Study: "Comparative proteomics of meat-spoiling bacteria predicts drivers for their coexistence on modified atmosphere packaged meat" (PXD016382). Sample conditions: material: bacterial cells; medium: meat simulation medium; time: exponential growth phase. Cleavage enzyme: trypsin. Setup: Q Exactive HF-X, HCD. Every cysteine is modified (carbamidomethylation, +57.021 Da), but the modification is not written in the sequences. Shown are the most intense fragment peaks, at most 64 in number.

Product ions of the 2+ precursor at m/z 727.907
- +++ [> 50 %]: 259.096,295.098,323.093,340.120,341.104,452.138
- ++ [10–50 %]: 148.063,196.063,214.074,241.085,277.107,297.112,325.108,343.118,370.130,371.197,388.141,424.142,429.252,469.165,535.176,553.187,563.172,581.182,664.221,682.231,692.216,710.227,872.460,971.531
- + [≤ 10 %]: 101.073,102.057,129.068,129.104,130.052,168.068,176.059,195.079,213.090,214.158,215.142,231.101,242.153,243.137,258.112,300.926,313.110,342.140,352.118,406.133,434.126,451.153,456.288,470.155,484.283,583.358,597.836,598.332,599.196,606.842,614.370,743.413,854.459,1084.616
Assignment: LEQLVEEGKPNAK 90%
Modified residues: none
Calculated mass: 1453.7777 Da
Bond coverage: 7 of 12
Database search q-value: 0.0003
Peak identities:
429.25 → y4
614.37 → y6
743.41 → y7
872.46 → y8
971.53 → y9
1084.62 → y10
606.84 → y11^2
243.14 → b2
371.20 → b3
484.28 → b4
583.36 → b5
129.10 → y1-H2O
597.84 → y11-H2O^2
598.33 → y11-NH3^2
215.14 → a2
456.29 → a4
101.07 → imm(Q)
102.06 → imm(E)